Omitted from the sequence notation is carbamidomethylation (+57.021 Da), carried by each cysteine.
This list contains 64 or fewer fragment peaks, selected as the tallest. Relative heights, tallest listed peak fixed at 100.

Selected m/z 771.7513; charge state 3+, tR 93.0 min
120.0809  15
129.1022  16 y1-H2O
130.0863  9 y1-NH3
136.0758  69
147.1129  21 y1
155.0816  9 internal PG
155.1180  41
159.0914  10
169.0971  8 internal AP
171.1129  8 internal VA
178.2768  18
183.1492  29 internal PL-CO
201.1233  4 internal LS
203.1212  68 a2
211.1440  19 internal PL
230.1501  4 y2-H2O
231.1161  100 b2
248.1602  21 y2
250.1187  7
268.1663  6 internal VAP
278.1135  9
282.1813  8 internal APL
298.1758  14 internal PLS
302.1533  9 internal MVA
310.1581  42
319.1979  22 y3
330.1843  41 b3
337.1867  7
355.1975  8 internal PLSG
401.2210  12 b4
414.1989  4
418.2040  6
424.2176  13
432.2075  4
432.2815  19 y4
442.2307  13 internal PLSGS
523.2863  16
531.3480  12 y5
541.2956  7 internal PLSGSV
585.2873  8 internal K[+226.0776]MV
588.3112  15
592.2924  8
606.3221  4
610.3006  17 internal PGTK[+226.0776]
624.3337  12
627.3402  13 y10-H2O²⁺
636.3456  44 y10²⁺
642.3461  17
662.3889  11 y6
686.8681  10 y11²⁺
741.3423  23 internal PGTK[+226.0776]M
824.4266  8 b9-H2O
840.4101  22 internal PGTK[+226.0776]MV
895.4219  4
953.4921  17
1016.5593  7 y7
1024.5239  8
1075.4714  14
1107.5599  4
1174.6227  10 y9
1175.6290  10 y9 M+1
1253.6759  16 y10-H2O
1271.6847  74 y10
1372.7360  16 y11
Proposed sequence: VMVAPLSGSVTPGTK[+226.0776]MVLATK [90%]
Modified residues: biotinylation on K15 | Formula: C102H177N25O29S3 | Precursor mass error: +0.6 ppm | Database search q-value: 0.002 | Organism: Mus musculus

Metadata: Sample from Mus musculus. The proteins underwent trypsin digestion. MS2 spectra: HCD, acquired on LTQ Orbitrap.